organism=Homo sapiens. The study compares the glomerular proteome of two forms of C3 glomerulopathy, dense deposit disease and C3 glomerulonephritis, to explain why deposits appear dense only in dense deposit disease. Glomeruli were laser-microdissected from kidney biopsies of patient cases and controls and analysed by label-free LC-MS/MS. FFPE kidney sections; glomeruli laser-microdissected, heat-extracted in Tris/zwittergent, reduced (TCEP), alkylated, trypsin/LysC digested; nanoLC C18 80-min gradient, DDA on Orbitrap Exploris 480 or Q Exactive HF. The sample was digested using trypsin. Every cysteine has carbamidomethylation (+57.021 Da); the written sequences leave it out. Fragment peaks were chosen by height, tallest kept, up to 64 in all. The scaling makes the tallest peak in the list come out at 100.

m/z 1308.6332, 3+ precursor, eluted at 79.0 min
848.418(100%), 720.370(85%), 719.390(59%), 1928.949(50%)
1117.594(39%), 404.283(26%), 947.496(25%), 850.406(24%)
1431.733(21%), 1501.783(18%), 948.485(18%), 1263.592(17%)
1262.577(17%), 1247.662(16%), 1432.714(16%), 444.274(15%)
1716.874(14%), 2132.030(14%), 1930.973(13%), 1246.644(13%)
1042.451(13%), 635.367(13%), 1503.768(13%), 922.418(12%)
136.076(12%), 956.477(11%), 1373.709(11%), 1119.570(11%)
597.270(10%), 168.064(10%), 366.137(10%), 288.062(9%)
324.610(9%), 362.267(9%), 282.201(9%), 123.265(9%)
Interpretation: ALCGFTEAAAQAAYLVGVSDPNSQAGQQ(deam)GLVEPTQFAR
Certainty: very low
Also possible: ALCGFTEAAAQAAYLVGVSDPN(deam)SQAGQQGLVEPTQFAR [very low]
Neutral mass: 3922.878 Da
Labelled peaks for the leading candidate: y6 = 719.390, y7 = 848.418, y8 = 947.496, y10 = 1117.594, y11 = 1246.644, y13 = 1431.733, y18 = 1928.949, b13 = 1262.577, y18-NH3++ = 956.477, Imm-Y = 136.076